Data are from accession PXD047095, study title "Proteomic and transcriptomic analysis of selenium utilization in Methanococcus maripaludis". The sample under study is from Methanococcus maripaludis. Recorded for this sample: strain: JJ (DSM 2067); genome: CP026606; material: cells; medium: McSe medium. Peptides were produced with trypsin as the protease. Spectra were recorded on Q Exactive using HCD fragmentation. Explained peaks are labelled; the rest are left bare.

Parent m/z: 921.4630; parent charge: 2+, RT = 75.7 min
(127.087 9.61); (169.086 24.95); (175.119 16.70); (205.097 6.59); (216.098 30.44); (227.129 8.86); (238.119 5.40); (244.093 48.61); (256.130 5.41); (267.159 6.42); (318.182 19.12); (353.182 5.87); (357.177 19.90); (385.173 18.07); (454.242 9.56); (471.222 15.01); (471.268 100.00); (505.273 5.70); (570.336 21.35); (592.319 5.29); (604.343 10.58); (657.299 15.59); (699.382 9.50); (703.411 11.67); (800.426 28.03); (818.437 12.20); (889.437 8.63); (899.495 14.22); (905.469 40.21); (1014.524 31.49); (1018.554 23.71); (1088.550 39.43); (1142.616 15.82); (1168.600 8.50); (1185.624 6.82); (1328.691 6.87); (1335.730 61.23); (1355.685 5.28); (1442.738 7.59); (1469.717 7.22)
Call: unidentified